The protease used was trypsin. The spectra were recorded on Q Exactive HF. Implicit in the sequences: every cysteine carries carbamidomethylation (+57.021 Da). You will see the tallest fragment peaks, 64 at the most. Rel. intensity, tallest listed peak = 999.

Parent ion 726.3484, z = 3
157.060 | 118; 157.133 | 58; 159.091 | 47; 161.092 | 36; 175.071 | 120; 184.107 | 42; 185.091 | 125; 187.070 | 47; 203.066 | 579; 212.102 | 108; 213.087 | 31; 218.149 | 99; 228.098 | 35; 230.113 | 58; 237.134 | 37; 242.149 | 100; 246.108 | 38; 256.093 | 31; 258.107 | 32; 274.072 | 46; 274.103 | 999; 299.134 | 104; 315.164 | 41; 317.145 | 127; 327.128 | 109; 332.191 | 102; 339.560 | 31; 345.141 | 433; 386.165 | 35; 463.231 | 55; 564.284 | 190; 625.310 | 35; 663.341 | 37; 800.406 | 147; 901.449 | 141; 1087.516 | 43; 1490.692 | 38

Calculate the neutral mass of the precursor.
Mass (neutral) 2176.023 Da, computed as (m/z − 1.00728) × 3.

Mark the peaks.
imm. W = 159.091, a2 = 175.071, internal DA = 187.070, b2 = 203.066, internal QT-H2O = 212.102, y2 = 218.149, internal QT = 230.113, internal HV = 237.134, internal IQ = 242.149, a3 = 246.108, b3-H2O = 256.093, internal DAA = 258.107, b3 = 274.103, y3-NH3 = 315.164, a4 = 317.145, b4-H2O = 327.128, y3 = 332.191, b4 = 345.141, y4 = 463.231, y5 = 564.284, y6 = 663.341, y7 = 800.406, y8 = 901.449, y9 = 1087.516, y14 = 1490.692

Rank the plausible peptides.
SDAAIQTSGGTTWTHVTMNAK
Confidence: 99%

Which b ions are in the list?
b2, b3 and b4.